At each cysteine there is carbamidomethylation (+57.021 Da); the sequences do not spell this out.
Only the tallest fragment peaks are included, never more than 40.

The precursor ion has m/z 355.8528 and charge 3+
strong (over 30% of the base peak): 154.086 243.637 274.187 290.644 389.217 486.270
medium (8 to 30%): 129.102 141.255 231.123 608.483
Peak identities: 274.187 (y2 +VR), 389.217 (y3 +D), 486.270 (y4 +P), 243.637 (y4^2), 290.644 (b6^2)
Rank 1: KHAAGDPDVR 0.90
Theoretical neutral mass: 1064.5363 Da; Precursor error: +0.2 ppm; Share of listed intensity explained: 68%; Protein: Uncharacterized protein (RvY_19221-1, A0A1D1W8N4); Position in protein: 324-333; Organism: Ramazzottius varieornatus; Measured neutral mass: 1064.537 Da

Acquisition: The study covers Ramazzottius varieornatus and Hypsibius exemplaris. Storage cells from 100 starved adults per replicate isolated in HBSS, filtered (35 µm), processed with iST kit (lysis, trypsin digestion); nanoLC C18 120 min gradient, Orbitrap Exploris 480 with FAIMS (CV -45/-60), DDA HCD. Experimental condition: material: storage cells; treatment: starved 48 h. The digestion used trypsin. The peptide ions were fragmented by HCD; the mass spectrometer was Orbitrap Exploris 480.